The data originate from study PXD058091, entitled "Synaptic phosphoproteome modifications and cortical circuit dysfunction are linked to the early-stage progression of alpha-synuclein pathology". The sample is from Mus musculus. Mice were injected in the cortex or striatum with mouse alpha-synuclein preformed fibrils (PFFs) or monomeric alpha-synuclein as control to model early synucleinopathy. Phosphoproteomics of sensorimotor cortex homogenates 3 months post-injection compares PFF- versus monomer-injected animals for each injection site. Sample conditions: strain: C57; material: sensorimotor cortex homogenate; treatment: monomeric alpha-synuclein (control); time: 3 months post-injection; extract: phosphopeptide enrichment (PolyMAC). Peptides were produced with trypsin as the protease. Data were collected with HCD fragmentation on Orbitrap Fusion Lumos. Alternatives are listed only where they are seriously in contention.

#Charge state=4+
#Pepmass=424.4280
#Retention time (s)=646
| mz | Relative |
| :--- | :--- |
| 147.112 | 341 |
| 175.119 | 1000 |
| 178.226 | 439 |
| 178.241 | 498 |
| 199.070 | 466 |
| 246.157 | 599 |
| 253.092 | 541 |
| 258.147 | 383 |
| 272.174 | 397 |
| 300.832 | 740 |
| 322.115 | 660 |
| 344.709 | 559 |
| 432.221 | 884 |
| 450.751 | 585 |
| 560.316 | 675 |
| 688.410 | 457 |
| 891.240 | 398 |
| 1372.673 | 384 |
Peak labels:
m/z 175.119: y1 +R
m/z 246.157: y2 +A
m/z 432.221: y4 +GE
m/z 560.316: y5 +K
m/z 688.410: y6 +K
m/z 344.709: y6^2
m/z 450.751: y8^2 +PD
m/z 300.832: y8^3
m/z 253.092: b2 +DH
m/z 322.115: b3-H3PO4
Peptide call: DHS[Phospho]MEDPDKKGEAR [99%]
PTMs: phosphorylation on S3
Calculated mass: 1693.6767 Da
Precursor error: +3.6 ppm
Cleavages seen: 7 of 13
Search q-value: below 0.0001
From protein: (E3-independent) E2 ubiquitin-conjugating enzyme UBE2O (Ube2o, Q6ZPJ3)
Position in protein: 404-417
Organism: Mus musculus
Stretches of unproven order: D1-H2, S3-D6, P7-D8, G11-E12